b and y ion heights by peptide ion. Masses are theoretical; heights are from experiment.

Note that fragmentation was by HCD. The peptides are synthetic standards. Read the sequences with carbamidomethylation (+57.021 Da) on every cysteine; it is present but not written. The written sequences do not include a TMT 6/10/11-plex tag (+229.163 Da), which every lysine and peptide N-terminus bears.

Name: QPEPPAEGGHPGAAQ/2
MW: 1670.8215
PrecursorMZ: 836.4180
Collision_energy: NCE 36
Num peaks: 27
147.076 10 y1
218.114 10 y2
289.151 4 y3
346.172 4 y4
358.229 100 b1
443.225 94 y5
455.282 6 b2
544.760 4 y12++
580.284 6 y6
584.324 68 b3
615.309 29 b10++
663.836 4 b11++
681.377 6 b4
692.346 22 b12++
694.327 7 y8
727.865 22 b13++
763.383 9 b14++
823.369 3 y9
849.467 9 b6
894.406 3 y10
978.509 12 b7
991.459 5 y11
1035.531 7 b8
1088.512 30 y12
1092.552 36 b9
1229.611 20 b10
1314.607 13 y14

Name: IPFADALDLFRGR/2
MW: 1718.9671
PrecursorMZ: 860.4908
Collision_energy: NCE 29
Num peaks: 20
175.119 4 y1
232.140 5 y2
343.254 100 b1
388.242 2 y3
440.307 2 b2
474.275 4 y8++
535.310 2 y4
587.375 3 b3
648.394 48 y5
658.413 4 b4
689.367 46 y12++
763.421 5 y6
773.440 59 b5
844.477 2 b6
876.505 2 y7
947.542 37 y8
957.561 3 b7
1062.569 2 y9
1072.588 29 b8
1377.727 23 y12

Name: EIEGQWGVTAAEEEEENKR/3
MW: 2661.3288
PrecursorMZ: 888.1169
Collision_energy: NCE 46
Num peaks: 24
175.119 25 y1
323.714 5 y3++
359.213 100 b1
388.235 3 y4++
452.756 4 y5++
472.297 46 b2
517.277 5 y6++
532.377 6 y2
581.799 2 y7++
601.339 56 b3
646.420 9 y3
658.361 41 b4
775.462 8 y4
786.419 77 b5
904.505 4 y5
972.499 10 b6
1029.520 16 b7
1033.548 6 y6
1128.589 2 b8
1162.590 5 y7
1291.633 3 y8
1362.670 4 y9
1433.707 4 y10
1534.755 3 y11

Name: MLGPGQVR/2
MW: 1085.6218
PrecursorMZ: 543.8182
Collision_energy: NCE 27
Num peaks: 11
175.119 100 y1
274.187 6 y2
361.211 76 b1
474.295 50 b2
531.316 44 b3
556.320 17 y5
613.342 43 y6
685.390 11 b5
726.426 41 y7
813.449 33 b6
912.517 24 b7

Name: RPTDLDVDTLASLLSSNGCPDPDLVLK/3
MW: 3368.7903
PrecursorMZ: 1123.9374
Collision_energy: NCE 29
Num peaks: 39
376.276 34 y1
386.271 6 b1
457.300 10 y6++
464.258 15 b6++
489.360 35 y2
563.339 14 y8++
571.306 19 b8++
588.428 17 y3
621.830 12 b9++
643.355 10 y9++
678.372 16 b10++
699.399 13 b4
701.512 20 y4
713.891 27 b11++
757.407 47 b12++
812.483 6 b5
813.949 32 b13++
870.491 41 b14++
913.592 100 y6
914.007 19 b15++
927.510 19 b6
957.523 10 b16++
1014.544 17 b17++
1043.055 10 b18++
1115.104 20 y19++
1123.070 19 b19++
1125.672 81 y8
1141.605 17 b8
1229.110 30 b21++
1285.702 10 y9
1342.724 24 y10
1355.737 6 b10
1426.774 9 b11
1456.767 12 y11
1513.806 7 b12
1543.799 10 y12
1626.890 8 b13
1630.831 12 y13
1739.974 11 b14

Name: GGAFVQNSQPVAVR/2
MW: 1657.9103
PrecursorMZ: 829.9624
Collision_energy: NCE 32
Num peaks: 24
175.119 100 y1
274.187 13 y2
287.192 30 b1
344.213 23 b2
345.224 26 y3
415.250 60 b3
444.293 4 y4
541.346 67 y5
562.319 86 b4
661.387 74 b5
669.404 15 y6
756.436 23 y7
789.446 47 b6
870.479 29 y8
903.489 22 b7
990.521 18 b8
998.538 41 y9
1097.606 23 y10
1118.579 51 b9
1244.675 19 y11
1314.700 8 b11
1315.712 9 y12
1372.733 9 y13
1385.737 6 b12

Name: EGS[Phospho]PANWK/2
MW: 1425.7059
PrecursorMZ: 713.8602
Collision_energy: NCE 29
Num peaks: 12
359.213 12 b1
376.276 21 y1
416.234 6 b2
562.355 13 y2
583.233 9 b3
676.398 9 y3
747.435 2 y4
751.323 4 b5
844.488 100 y5
865.365 5 b6
1051.445 4 b7
1068.508 2 y7